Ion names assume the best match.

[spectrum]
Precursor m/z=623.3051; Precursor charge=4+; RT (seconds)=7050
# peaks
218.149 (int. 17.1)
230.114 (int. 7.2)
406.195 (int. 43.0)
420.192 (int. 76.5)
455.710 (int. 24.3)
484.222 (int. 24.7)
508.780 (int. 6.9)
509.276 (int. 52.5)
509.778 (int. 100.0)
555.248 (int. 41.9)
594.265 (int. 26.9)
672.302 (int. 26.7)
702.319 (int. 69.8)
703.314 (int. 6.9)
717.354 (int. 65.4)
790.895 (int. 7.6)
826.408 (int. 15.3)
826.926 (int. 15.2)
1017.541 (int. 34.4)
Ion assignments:
218.149: y(2)
420.192: b(7)^2
455.710: b(8)^2
484.222: b(9)^2
508.780: y(9)^2
555.248: b(5)
594.265: b(11)^2
672.302: b(13)^2
702.319: b(6)
790.895: y(15)^2
826.408: y(16)^2
Best candidate: [-17.0265]-QRGTEFHAGYGVGMGKDHTLFAK, fairly high
Modifications: cyclisation to pyroglutamate on the N-terminus | Formula: C111H164N32O32S | Matched intensity: 51% | Backbone bonds with an ion: 9 of 22 | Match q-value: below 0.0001 | Organism: Pseudomonas putida | Measured neutral mass: 2489.191 Da

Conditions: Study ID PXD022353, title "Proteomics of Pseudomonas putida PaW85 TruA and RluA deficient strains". Species sampled: Pseudomonas putida KT2440. The sample: strain: PaW85 (KT2440 isogenic); material: whole cells; genotype: wild type; medium: M9 glucose + casamino acids; time: mid-log phase. The proteins underwent trypsin digestion. Measurements were performed with LTQ Orbitrap XL as the instrument.